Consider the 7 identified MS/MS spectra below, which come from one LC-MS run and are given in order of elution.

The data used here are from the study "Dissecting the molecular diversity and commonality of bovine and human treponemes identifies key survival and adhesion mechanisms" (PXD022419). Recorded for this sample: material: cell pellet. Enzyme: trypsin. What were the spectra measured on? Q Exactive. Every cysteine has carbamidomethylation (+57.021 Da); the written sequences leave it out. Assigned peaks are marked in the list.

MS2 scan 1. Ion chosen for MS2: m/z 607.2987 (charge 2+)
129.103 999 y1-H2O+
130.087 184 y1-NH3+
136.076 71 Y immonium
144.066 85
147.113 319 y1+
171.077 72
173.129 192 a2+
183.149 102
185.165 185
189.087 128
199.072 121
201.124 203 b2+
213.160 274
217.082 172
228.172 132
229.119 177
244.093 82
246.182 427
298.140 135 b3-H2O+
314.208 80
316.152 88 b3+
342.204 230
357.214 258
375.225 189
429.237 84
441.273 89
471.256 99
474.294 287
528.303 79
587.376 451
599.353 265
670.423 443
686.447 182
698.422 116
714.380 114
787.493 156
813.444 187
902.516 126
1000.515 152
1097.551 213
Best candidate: VTDYAAANGFGK
How sure: highly likely
Modifications: none
Likely interfering peptide: VKKGDAVDTDTVLVEVK [z=3] - 228.17 (b2+), 246.18 (y2+), 375.23 (y3+), 474.29 (y4+), 587.38 (y5+), 599.35 (b6+), 686.45 (y6+), 698.42 (b7+), 787.49 (y7+), 813.44 (b8+), 902.52 (y8+)

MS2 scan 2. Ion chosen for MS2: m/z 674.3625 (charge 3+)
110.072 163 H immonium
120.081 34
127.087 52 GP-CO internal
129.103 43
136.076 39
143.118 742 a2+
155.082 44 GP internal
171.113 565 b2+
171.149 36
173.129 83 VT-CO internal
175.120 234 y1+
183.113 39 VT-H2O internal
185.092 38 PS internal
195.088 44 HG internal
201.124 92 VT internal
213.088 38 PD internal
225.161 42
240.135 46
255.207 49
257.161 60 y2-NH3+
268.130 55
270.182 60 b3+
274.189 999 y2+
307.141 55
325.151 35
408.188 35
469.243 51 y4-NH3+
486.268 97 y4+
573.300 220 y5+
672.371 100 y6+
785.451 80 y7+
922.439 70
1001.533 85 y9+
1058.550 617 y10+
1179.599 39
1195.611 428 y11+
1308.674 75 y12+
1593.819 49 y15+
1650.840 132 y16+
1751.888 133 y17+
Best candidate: AVVTGPSTLHGSELVSPDVR
How sure: almost certain
Modifications: none

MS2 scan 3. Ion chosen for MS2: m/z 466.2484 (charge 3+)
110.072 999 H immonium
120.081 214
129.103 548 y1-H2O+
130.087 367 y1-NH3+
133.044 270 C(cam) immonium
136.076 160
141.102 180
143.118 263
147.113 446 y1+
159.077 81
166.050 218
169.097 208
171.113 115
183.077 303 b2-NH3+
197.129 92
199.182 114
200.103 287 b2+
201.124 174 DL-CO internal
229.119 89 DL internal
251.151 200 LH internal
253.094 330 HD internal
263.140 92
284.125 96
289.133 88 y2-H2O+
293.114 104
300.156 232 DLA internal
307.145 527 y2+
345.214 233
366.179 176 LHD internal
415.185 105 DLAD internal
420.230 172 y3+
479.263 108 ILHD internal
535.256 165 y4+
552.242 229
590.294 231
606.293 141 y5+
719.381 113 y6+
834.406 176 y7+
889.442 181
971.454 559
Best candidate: AQILHDLADLCK
How sure: almost certain
Modifications: only the fixed ones

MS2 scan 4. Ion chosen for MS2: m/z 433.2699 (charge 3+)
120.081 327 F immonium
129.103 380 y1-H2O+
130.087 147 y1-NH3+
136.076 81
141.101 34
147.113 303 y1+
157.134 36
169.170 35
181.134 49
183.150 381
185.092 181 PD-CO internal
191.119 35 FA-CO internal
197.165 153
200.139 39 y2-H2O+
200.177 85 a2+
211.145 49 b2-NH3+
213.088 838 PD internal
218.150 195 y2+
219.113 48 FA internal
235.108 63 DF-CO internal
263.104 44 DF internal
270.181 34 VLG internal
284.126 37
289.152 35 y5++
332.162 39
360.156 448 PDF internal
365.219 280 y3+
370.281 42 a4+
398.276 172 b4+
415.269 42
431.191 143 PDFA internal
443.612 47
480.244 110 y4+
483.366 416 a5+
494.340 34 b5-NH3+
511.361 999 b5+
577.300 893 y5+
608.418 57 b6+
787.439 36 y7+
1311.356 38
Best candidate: KVLGIPIPDFAK
How sure: almost certain
Modifications: none

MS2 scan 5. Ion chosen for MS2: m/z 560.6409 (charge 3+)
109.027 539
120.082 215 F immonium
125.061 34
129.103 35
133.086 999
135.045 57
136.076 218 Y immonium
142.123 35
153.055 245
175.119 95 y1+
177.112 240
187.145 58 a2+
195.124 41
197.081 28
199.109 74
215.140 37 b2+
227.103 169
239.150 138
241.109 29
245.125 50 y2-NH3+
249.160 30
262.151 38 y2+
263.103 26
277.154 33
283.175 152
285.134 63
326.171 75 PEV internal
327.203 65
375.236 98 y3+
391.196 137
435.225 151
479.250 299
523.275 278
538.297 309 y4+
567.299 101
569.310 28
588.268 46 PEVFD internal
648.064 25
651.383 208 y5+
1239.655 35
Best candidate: ITPEVFDNLLYLSR
How sure: almost certain
Modifications: none

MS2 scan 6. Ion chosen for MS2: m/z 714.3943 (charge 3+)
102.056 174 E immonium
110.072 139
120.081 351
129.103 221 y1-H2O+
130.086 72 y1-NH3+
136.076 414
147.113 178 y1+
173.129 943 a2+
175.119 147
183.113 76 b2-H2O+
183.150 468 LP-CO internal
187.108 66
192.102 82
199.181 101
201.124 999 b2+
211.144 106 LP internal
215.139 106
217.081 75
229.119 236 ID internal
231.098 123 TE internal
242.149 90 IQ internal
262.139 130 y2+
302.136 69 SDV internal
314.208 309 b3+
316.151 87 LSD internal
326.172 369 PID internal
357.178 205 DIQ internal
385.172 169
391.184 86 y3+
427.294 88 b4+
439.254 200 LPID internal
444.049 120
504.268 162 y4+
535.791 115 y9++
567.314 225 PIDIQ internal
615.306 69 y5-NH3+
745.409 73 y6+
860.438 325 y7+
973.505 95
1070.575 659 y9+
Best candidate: SLLLSDVTELPIDIQIEDK
How sure: almost certain
Modifications: none

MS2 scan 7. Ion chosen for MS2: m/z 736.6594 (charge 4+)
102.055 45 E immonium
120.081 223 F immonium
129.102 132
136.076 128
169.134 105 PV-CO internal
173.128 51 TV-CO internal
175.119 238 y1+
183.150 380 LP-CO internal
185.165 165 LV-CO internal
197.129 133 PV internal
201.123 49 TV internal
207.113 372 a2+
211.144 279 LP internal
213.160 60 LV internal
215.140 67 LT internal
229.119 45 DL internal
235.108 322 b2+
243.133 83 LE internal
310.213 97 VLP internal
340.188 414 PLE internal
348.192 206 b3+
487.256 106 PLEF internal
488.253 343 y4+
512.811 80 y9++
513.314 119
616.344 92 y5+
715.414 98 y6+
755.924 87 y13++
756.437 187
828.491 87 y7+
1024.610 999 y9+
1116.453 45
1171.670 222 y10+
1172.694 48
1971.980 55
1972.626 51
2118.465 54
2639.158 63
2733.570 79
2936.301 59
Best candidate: SFLVDQTTDLTVLPLEFPVLVKPTDR
How sure: highly likely
Modifications: none